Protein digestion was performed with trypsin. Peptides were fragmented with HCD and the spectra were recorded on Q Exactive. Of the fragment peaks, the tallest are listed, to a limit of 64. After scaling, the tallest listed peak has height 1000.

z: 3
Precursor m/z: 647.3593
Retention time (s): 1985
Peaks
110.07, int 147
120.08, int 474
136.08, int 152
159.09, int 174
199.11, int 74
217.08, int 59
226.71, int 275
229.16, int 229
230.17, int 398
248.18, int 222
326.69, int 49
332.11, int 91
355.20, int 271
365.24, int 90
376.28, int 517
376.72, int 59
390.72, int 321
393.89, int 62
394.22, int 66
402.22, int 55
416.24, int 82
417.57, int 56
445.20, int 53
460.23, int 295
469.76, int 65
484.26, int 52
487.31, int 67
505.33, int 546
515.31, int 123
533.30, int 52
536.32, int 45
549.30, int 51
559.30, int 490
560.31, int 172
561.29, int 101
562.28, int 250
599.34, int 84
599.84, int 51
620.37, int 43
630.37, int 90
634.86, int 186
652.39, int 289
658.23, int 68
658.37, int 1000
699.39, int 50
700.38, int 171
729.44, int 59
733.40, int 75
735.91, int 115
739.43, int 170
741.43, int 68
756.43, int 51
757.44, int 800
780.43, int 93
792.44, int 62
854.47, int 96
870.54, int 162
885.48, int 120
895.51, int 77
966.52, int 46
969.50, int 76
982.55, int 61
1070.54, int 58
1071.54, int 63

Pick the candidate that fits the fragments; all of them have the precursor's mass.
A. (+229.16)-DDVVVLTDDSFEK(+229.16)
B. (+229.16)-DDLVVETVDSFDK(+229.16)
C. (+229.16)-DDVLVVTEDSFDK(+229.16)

The answer is A, (+229.16)-DDVVVLTDDSFEK(+229.16). The b and y ion matches total 12 for A, 2 for B and 6 for C.

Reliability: high, 99%
Peaks accounted for: 658.37 b4 | 757.44 b5 | 505.33 y2 | 376.28 y1 | 559.30 b3 | 120.08 F immonium | 230.17 cleaved tag | 460.23 b2 | 652.39 y3 | 560.31 b3 13C | 739.43 y4 | 870.54 b6 | 854.47 y5 | 332.11 int(TDD) | 630.37 a4 | 969.50 y6 | 487.31 y2-H2O | 1071.54 y7 13C | 217.08 int(TD) | 729.44 a5 | 1070.54 y7 | 445.20 int(LTDD)